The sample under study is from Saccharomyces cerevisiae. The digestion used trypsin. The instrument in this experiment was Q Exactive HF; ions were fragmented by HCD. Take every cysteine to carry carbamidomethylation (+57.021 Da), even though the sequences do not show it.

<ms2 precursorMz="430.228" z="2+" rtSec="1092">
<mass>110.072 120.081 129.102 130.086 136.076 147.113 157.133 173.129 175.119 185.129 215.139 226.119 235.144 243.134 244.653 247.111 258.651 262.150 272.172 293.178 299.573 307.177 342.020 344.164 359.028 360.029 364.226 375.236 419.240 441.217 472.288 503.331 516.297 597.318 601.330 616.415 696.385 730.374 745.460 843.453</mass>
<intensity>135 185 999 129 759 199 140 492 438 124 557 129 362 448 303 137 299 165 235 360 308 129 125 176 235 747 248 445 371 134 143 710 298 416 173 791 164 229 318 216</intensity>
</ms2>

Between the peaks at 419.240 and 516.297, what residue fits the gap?
The difference is 97.057, which corresponds to proline (P), residue mass 97.053.

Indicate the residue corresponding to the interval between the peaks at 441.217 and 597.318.
Peak-to-peak difference 156.101; matches arginine (R), residue mass 156.101.

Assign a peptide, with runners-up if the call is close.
{"YVRPPPM": 0.98}

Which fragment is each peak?
- 247.111: y2 +PM
- 344.164: y3 +P
- 441.217: y4 +P
- 597.318: y5 +R
- 696.385: y6 +V
- 419.240: b3 +YVR
- 516.297: b4 +P
- 258.651: b4++
- 307.177: b5++ +P
- 235.144: a2
- 136.076: immonium Y

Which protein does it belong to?
Transposon Ty1-DR6 Gag polyprotein (TY1A-DR6, P0CX70), residues 168 to 174 (other genes whose proteins hold it: 47).

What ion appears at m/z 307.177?
The annotation at m/z 307.177 is b5++, which stands for the first 5 residues (YVRPP), charge 2+.